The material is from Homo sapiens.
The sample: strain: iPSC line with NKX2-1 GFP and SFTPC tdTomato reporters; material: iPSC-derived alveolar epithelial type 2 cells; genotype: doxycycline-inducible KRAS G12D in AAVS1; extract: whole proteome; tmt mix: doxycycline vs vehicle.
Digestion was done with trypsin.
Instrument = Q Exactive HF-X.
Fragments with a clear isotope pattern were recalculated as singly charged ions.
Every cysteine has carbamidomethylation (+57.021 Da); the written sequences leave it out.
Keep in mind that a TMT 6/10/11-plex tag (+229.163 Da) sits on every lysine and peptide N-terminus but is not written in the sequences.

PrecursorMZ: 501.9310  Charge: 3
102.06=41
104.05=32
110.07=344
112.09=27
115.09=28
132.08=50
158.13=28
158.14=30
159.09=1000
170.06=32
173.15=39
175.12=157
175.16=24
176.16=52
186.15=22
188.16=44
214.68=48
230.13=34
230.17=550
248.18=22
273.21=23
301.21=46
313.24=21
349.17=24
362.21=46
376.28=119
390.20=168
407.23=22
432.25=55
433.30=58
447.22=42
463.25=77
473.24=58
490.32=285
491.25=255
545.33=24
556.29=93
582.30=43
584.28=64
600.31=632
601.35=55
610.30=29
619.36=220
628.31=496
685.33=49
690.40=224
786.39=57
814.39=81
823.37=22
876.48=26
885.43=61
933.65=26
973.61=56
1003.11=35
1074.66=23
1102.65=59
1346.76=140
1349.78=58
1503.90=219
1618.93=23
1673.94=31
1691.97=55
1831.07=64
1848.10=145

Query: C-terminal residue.
Lysine, K.

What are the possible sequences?
#1 CTHWAEGGK [99%]

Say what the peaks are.
imm E (102.06); imm H (110.07); imm W (159.09); cleaved tag (230.17); a1 (362.21); y1 (376.28); b1 (390.20); y2 (433.30); a2 (463.25); b2-H2O (473.24); y3 (490.32); b2 (491.25); a3 (600.31); y4-H2O (601.35); b3-H2O (610.30); y4 (619.36); b3 (628.31); y5 (690.40); a4 (786.39); b4 (814.39); y6 (876.48); b5 (885.43)